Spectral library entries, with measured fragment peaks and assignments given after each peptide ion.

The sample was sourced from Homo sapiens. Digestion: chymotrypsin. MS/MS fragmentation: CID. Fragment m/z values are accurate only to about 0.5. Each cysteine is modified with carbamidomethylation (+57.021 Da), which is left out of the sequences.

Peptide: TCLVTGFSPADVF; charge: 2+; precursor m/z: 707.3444
262.14 / 2% "b2"
265.24 / 2% "y2"
284.14 / 3%
371.09 / 6%
375.21 / 8% "b3"
442.23 / 3%
446.31 / 2% "a4"
456.31 / 3% "b4-H2O"
470.18 / 7%
471.30 / 3%
474.23 / 19% "b4"
475.09 / 3% "b4 13C"
539.35 / 2%
548.27 / 23% "y5"
549.22 / 4% "y5 13C"
557.40 / 4% "b5-H2O"
575.36 / 8% "b5"
576.26 / 2% "b5 13C"
594.34 / 2%
600.52 / 2%
615.03 / 2%
615.98 / 4%
617.22 / 3%
619.71 / 2%
624.92 / 22%
625.65 / 2%
632.30 / 2% "b6"
635.30 / 92% "y6"
636.35 / 25% "y6 13C"
641.70 / 3%
663.69 / 3%
674.45 / 3%
676.19 / 3%
679.91 / 2%
682.25 / 2%
689.33 / 7%
692.63 / 3%
698.18 / 10% "precursor-H2O++"
698.99 / 2%
751.38 / 2%
761.39 / 14% "b7-H2O"
762.50 / 4% "b7-H2O 13C"
775.38 / 4%
779.36 / 100% "b7"
780.30 / 18% "b7 13C"
781.20 / 2%
782.33 / 3% "y7"
838.17 / 2%
839.38 / 11% "y8"
840.34 / 5% "y8 13C"
848.34 / 3% "b8-H2O"
866.47 / 31% "b8"
867.44 / 6% "b8 13C"
874.34 / 2%
925.42 / 2%
940.47 / 36% "y9"
941.45 / 9% "y9 13C"
987.88 / 2%
1034.36 / 5% "b10"
1039.62 / 3% "y10"
1149.48 / 12% "b11"
1150.45 / 5% "b11 13C"
1248.54 / 3% "b12"
1249.43 / 3% "b12 13C"
Match probability: 90%

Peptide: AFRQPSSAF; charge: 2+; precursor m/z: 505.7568
166.07 / 37% "y1"
191.09 / 12% "a2"
219.15 / 10% "b2"
230.15 / 12%
237.12 / 13% "y2"
276.13 / 8%
284.34 / 9%
288.16 / 13%
296.24 / 11%
302.11 / 8%
305.21 / 9%
306.13 / 10% "y3-H2O"
320.13 / 25%
324.23 / 23% "y3"
325.22 / 13%
341.24 / 30%
344.33 / 8% "b6++"
357.22 / 12% "b3-H2O"
359.21 / 66%
375.23 / 38% "b3"
376.05 / 8% "b3 13C"
388.37 / 18%
389.25 / 15%
391.30 / 9%
401.35 / 10%
402.30 / 12%
405.51 / 13%
409.27 / 18%
414.50 / 39%
419.05 / 7%
423.33 / 80% "b8++"
434.56 / 8%
442.37 / 8%
452.37 / 9%
458.32 / 9%
462.26 / 25%
470.34 / 32% "y8++"
471.84 / 13%
472.45 / 11%
475.25 / 12%
476.22 / 10%
487.39 / 30%
488.25 / 100%
489.21 / 32%
490.28 / 17%
496.16 / 17%
496.97 / 58% "precursor-H2O++"
499.50 / 8%
500.11 / 8%
534.13 / 18%
590.69 / 21%
591.30 / 9%
615.33 / 9%
636.32 / 10% "y6"
687.43 / 26% "b6"
698.37 / 13%
774.43 / 51% "b7"
775.51 / 14% "b7 13C"
780.36 / 12%
781.40 / 8%
792.41 / 21% "y7"
793.41 / 10% "y7 13C"
845.39 / 64% "b8"
846.40 / 14% "b8 13C"
Match probability: 99%

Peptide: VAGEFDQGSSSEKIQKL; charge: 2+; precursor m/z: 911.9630
339.23 / 45% "b4-H2O"
444.34 / 20%
452.28 / 36%
453.45 / 8%
551.31 / 22%
572.25 / 25%
619.26 / 9% "b6"
629.48 / 13% "y5"
657.18 / 7%
700.33 / 13%
701.50 / 8%
711.14 / 100%
712.07 / 35%
722.57 / 7%
730.75 / 7%
733.94 / 10% "y13++"
737.57 / 9%
758.47 / 13% "y6"
759.80 / 14%
763.93 / 10%
766.42 / 8%
767.48 / 10%
799.57 / 13%
800.50 / 13%
801.40 / 8%
805.44 / 13%
811.68 / 8%
826.95 / 14% "y15++"
831.98 / 10%
845.47 / 16% "y7"
846.52 / 10% "y7 13C"
850.14 / 9%
852.32 / 12%
855.46 / 22%
862.22 / 9%
862.97 / 10%
875.21 / 8%
888.69 / 8%
893.55 / 8%
894.49 / 11%
895.36 / 10%
899.94 / 11%
902.71 / 16%
930.55 / 7%
959.85 / 8%
974.74 / 11%
1056.60 / 15%
1058.63 / 8% "y10-H2O"
1076.70 / 15% "y10"
1107.30 / 15%
1143.61 / 25%
1144.65 / 18%
1155.62 / 9%
1187.65 / 14% "y11-NH3"
1204.73 / 12% "y11"
1250.51 / 8%
1254.50 / 11%
1271.63 / 14%
1272.62 / 8%
1370.72 / 9%
1378.77 / 16%
1379.72 / 14%
1435.73 / 10% "b14"
1563.67 / 12% "b15"
Match probability: 99%